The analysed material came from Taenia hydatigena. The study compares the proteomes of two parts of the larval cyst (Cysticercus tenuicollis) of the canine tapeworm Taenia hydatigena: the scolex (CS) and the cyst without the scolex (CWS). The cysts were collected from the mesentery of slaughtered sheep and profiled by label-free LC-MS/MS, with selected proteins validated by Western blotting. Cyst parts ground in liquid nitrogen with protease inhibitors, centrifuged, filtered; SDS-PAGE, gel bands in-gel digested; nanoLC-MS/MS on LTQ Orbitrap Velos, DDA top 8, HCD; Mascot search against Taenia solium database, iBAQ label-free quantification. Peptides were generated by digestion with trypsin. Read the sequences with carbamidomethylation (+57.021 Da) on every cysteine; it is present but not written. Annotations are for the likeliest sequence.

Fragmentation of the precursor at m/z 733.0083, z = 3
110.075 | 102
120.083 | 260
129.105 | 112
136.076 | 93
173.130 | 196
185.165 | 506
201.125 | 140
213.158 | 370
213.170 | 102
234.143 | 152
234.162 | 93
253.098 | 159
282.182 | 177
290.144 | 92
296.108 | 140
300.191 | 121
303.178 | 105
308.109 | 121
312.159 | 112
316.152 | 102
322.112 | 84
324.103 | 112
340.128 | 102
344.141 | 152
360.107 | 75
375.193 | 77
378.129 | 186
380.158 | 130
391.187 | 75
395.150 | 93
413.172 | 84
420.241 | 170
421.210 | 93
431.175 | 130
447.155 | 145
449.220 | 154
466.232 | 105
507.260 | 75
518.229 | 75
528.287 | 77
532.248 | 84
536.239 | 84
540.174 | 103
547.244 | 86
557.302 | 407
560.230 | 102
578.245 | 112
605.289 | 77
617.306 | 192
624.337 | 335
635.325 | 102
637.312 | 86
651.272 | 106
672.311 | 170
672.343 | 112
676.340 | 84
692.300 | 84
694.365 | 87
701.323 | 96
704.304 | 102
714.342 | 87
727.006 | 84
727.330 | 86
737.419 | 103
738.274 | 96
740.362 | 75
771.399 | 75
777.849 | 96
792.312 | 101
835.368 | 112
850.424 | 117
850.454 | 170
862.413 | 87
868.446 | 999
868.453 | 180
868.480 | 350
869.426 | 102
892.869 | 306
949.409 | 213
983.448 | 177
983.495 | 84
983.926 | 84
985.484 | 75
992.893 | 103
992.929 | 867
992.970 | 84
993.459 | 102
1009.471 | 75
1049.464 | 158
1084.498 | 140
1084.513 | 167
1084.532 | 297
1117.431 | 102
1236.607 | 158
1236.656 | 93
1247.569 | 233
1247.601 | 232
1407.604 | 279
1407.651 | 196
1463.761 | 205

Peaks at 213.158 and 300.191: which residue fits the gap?
A difference of 87.033 is observed; it matches serine (S), residue mass 87.032.

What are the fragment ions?
- Imm-F, 120.083
- Imm-Y, 136.076
- a2, 185.165
- b2, 213.158
- y2, 234.143
- b3-H2O, 282.182
- b3, 300.191
- internal SID, 316.152
- internal IDD, 344.141
- internal DDF, 378.129
- y4, 420.241
- internal SIDD, 431.175
- internal CYTD, 540.174
- y5, 557.302
- y6, 672.343
- y12²⁺, 704.304
- p-H2O³⁺, 727.006
- p-NH3³⁺, 727.330
- y7, 771.399
- y13²⁺, 777.849
- y14²⁺, 835.368
- y8-H2O, 850.454
- y8, 868.453
- y15²⁺, 892.869
- y16²⁺, 949.409
- y9, 983.495
- y17-H2O²⁺, 983.926
- y17²⁺, 992.929
- y18²⁺, 1049.464
- y10, 1084.532
- y11, 1247.601
- y12, 1407.604

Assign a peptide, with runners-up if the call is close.
VLSIDDFCYTDPVDHSVSK
Chance of being right: 0.99

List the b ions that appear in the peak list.
b2 and b3.